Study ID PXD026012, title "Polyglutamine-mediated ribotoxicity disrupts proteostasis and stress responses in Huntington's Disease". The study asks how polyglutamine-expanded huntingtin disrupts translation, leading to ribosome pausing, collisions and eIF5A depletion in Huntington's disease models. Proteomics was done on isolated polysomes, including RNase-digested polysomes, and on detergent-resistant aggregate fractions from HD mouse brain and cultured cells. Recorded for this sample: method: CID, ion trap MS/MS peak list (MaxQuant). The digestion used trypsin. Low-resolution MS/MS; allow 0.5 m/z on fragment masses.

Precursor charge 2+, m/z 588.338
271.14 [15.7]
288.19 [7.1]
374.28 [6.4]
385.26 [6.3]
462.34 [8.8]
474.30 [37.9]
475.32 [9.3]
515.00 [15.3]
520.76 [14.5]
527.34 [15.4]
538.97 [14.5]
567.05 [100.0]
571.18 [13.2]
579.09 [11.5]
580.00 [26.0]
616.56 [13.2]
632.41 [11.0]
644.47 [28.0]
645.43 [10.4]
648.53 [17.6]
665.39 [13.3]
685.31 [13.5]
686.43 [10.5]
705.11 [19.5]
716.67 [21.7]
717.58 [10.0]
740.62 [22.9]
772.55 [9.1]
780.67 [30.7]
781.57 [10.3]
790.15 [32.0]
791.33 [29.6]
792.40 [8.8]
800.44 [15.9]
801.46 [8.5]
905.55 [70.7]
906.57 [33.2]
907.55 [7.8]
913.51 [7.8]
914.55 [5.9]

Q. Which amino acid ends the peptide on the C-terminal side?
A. R = arginine.

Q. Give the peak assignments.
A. 271.14 [b(2)], 288.19 [y(2)], 385.26 [b(3)], 474.30 [y(3)], 475.32 [y(3) isotope], 538.97 [y(8)++], 644.47 [y(5)], 645.43 [y(5) isotope], 685.31 [b(6)-NH3], 905.55 [y(7)], 906.57 [y(7) isotope]

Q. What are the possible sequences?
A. {"VK[Carbamyl]NFGIWLR": 0.85}

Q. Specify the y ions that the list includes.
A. y2, y3, y5, y7 and y8.

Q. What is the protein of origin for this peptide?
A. Large ribosomal subunit protein eL20 (RPL18A, Q02543, Homo sapiens), residues 75 to 83; number of other genes with the same peptide: 1.

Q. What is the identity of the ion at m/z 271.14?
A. Assignment for m/z 271.14: b(2), i.e. the first 2 residues (VK), charge 1+.